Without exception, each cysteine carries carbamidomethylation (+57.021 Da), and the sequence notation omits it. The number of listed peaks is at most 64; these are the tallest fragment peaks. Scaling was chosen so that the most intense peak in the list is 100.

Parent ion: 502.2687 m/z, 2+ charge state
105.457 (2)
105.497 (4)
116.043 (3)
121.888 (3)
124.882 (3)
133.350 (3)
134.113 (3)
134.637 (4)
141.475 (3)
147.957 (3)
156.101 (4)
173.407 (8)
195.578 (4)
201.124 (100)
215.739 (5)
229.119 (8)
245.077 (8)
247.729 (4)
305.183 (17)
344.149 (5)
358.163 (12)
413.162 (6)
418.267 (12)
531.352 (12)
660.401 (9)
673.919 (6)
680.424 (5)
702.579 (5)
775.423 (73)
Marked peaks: 201.12 is a2, 229.12 is b2, 245.08 is DE internal, 305.18 is y3, 344.15 is b3, 358.16 is IDE internal, 418.27 is y4, 531.35 is y5, 660.40 is y6, 775.42 is y7
Assignment: DIDELLTGK
Chance of being right: 0.99
Calculated monoisotopic mass: 1002.5233 Da
Error: -0.5 ppm
Matched intensity: 77%
Bonds covered: 5 of 8
Observed mass: 1002.523 Da
Stretches of unproven order: D1-I2, T7-K9

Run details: Sample species: Ferrimicrobium acidiphilum DSM 19497. The sample: strain: DSM 19497; material: cells. Protease: trypsin. Setup: Orbitrap Fusion, HCD.